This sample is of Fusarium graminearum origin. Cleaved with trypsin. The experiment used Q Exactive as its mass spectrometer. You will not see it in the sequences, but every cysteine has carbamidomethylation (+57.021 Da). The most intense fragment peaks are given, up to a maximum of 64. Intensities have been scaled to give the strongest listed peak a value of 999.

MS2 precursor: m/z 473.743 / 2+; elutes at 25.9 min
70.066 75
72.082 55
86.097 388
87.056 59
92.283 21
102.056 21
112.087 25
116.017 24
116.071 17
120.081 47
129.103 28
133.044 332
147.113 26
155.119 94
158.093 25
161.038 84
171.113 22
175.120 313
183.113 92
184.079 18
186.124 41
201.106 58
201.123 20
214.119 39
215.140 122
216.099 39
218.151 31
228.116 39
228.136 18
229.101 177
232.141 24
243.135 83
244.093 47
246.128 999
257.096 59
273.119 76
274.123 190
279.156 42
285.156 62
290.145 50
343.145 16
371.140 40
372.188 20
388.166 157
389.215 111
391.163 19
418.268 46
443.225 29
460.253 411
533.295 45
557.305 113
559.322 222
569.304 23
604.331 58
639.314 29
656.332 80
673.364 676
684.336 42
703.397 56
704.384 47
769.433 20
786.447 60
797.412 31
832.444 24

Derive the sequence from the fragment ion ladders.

At charge 2+, a precursor m/z of 473.743 gives a neutral mass of 945.471 Da.

Reading from the C-terminal end, the y series starts at water plus a proton (19.018):
y1 175.120: +156.102 = R
y2 290.145: +115.025 = D
y3 389.215: +99.070 = V
y4 460.253: +71.038 = A
y5 559.322: +99.069 = V
y6 673.364: +114.042 = N
y7 786.447: +113.083 = L/I
Final y -> MH+: 160.03 = C(+57.02)

b series from the N-terminal end, starting value H+ (1.007):
b2 274.123: +273.116 = tentatively C(+57.02) + L/I, or S + W, order unknown
b3 388.166: +114.043 = N

The match is the peptide CLNVAVDR. Its calculated mass is 945.470 Da. The steps do not tell L from I, so the letters chosen there are not shown by the ladders.

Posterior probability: 0.99
Ion assignments: 72.08 (immonium V) | 86.10 (immonium L/I) | 87.06 (immonium N) | 112.09 (immonium R-NH3) | 133.04 (a(1)) | 158.09 (y(1)-NH3) | 171.11 (internal VA) | 175.12 (y(1)) | 186.12 (internal NV-CO) | 214.12 (internal NV) | 228.14 (internal LN) | 246.13 (a(2)) | 273.12 (y(2)-NH3) | 274.12 (b(2)) | 285.16 (internal NVA) | 290.15 (y(2)) | 371.14 (b(3)-NH3) | 372.19 (y(3)-NH3) | 388.17 (b(3)) | 389.22 (y(3)) | 443.23 (y(4)-NH3) | 460.25 (y(4)) | 559.32 (y(5)) | 656.33 (y(6)-NH3) | 673.36 (y(6)) | 786.45 (y(7))